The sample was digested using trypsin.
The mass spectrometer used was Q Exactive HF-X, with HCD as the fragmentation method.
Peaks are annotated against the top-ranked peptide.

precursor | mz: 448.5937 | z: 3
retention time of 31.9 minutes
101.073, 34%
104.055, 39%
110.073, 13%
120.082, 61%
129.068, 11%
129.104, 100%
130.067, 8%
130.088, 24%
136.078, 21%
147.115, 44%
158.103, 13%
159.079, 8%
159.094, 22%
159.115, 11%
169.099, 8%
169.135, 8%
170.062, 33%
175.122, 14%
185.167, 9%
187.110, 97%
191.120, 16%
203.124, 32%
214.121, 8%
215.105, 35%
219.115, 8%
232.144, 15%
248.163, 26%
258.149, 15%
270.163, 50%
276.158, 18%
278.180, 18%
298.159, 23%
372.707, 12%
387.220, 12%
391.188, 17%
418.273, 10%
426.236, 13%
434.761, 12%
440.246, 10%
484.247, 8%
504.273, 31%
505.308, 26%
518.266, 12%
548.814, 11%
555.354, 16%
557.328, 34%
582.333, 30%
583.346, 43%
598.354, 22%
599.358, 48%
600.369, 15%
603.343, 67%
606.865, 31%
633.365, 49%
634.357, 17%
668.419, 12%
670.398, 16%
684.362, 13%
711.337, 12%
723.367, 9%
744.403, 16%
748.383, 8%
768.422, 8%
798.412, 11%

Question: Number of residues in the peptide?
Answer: 13 residues.

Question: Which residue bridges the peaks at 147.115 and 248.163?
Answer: Observed 101.048, residue mass 101.048, matched to threonine (T).

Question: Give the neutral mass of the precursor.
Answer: 1342.759 Da = 3 × (m/z − 1.00728).

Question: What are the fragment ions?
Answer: 101.073 -> imm. Q | 104.055 -> imm. M | 129.104 -> y(1)-18 | 130.088 -> y(1)-17 | 147.115 -> y(1) | 203.124 -> a(2) | 248.163 -> y(2) | 258.149 -> int. SGL | 372.707 -> y(8)-17^2 | 387.220 -> b(3) | 418.273 -> y(4) | 505.308 -> y(5) | 548.814 -> y(11)-17^2 | 555.354 -> a(5) | 557.328 -> y(11)^2 | 583.346 -> b(5) | 598.354 -> y(12)-17^2 | 606.865 -> y(12)^2 | 633.365 -> y(7) | 744.403 -> y(8)-17 | 768.422 -> b(7)

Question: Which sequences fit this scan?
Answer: MVRPVQGASGLTK
Confidence in the match: 99%

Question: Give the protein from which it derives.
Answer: dextransucrase (KIJ07_01180, A0ABS7V231, Leuconostoc gelidum), residues 1171 to 1183.

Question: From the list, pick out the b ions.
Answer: b3, b5 and b7.

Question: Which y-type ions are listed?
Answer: y1, y2, y4, y5, y7, y11 and y12.